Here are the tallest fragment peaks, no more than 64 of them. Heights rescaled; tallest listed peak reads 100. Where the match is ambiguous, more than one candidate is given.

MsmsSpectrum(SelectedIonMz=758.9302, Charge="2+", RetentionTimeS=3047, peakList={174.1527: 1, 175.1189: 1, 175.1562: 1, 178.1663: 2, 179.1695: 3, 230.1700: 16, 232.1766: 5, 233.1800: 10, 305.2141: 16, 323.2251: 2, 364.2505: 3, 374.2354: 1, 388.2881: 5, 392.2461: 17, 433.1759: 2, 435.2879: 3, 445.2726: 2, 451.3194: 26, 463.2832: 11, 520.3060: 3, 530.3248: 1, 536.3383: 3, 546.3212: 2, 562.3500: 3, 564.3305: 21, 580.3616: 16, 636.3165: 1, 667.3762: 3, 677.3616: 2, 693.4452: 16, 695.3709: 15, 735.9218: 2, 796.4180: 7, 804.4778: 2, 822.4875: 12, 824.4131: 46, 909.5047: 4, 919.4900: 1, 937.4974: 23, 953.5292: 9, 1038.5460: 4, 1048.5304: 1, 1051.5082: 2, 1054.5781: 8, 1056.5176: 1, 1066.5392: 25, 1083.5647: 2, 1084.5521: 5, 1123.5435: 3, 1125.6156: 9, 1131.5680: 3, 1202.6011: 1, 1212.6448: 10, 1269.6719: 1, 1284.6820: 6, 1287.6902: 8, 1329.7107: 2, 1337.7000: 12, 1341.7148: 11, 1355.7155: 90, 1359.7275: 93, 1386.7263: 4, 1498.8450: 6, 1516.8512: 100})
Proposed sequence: [+304.2071]-SATMELEK[+304.2071] (confidence 0.99)
Modifications: a TMTpro tag on the N-terminus and a TMTpro tag on K8 | Calculated mass: 1515.8464 Da | Precursor error: -0.3 ppm | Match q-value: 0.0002 | Source protein: Microtubule-actin cross-linking factor 1 (Macf1, D3ZHV2) | Protein positions: 3978-3985 | Order not fixed by the main ion series: none
Ions assigned: 1516.8512 (p); 824.4131 (b5); 451.3194 (y1); 1066.5392 (b7); 937.4974 (b6); 564.3305 (b3); 392.2461 (b1); 580.3616 (y2); 305.2141 (intact tag); 693.4452 (y3); 695.3709 (b4); 822.4875 (y4); 463.2832 (b2); 953.5292 (y5); 1125.6156 (y7); 1054.5781 (y6); 796.4180 (a5); 909.5047 (a6); 1038.5460 (a7); 667.3762 (a4); 435.2879 (a2); 364.2505 (a1); 536.3383 (a3); 562.3500 (y2-H2O); 677.3616 (b4-H2O); 804.4778 (y4-H2O); 445.2726 (b2-H2O); 546.3212 (b3-H2O); 433.1759 (int(ATME)); 1048.5304 (b7-H2O); 919.4900 (b6-H2O)

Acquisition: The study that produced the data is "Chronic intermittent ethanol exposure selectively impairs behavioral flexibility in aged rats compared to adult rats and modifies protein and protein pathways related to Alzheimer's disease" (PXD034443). Species of origin: Rattus norvegicus. Recorded for this sample: material: hippocampus; time: aged (70 weeks old at start); tmt mix: ethanol gavage and water gavage rats; fraction: 23. The proteins underwent trypsin digestion. Source instrument: Q Exactive HF.